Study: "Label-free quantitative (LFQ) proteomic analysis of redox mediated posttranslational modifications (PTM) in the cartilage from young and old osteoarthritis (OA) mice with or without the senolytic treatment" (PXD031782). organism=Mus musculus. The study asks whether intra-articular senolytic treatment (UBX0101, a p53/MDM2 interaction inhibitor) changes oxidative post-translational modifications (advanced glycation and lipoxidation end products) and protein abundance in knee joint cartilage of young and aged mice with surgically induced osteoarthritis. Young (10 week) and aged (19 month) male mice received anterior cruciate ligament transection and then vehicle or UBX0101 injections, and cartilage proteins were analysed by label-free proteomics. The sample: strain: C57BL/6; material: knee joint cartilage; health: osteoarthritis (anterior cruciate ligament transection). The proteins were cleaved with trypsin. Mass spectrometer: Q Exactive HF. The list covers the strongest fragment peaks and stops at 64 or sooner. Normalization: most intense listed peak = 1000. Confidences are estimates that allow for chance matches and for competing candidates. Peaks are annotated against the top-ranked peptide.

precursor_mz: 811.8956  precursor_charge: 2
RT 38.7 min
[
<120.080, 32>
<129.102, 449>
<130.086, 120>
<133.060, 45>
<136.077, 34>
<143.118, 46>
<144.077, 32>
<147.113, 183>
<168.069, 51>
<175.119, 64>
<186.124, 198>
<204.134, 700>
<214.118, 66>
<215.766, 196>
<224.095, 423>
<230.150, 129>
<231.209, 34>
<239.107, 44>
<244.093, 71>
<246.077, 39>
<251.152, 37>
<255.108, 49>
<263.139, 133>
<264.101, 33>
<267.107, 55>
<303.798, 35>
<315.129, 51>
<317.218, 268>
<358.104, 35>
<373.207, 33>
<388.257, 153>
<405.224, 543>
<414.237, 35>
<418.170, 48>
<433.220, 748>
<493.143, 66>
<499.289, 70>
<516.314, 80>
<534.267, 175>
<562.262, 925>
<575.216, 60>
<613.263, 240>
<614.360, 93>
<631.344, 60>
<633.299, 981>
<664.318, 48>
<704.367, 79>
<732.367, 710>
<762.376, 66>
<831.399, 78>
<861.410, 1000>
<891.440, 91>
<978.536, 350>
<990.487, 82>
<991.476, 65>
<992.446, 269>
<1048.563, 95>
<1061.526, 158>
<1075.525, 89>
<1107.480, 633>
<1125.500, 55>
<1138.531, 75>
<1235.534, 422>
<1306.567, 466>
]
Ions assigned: 147.11 (y1 +K) | 204.13 (y2 +G) | 317.22 (y3 +I) | 388.26 (y4 +A) | 516.31 (y5 +Q) | 631.34 (y6 +D) | 762.38 (y7 +M) | 990.49 (y9 +VE) | 1061.53 (y10 +A) | 664.32 (y12^2 +HE) | 433.22 (b4) | 562.26 (b5 +E) | 633.30 (b6 +A) | 732.37 (b7 +V) | 861.41 (b8 +E) | 992.45 (b9 +M) | 1107.48 (b10 +D) | 1235.53 (b11 +Q) | 1306.57 (b12 +A) | 129.10 (y1-18) | 130.09 (y1-17) | 186.12 (y2-18) | 499.29 (y5-17) | 405.22 (a4) | 534.27 (a5) | 244.09 (int(DQ)) | 251.15 (int(LH)) | 267.11 (int(HE)) | 315.13 (int(DQA))
Proposed sequence: [Gln->pyro-Glu]-QALHEAVEMDQAIGK
Confidence: 99%
Calculated mass: 1621.7770 Da
Mass error: -0.2 ppm
Share of listed intensity explained: 76%
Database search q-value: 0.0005
Precursor neutral mass: 1621.777 Da
Order not shown by the fragments: Q1-L3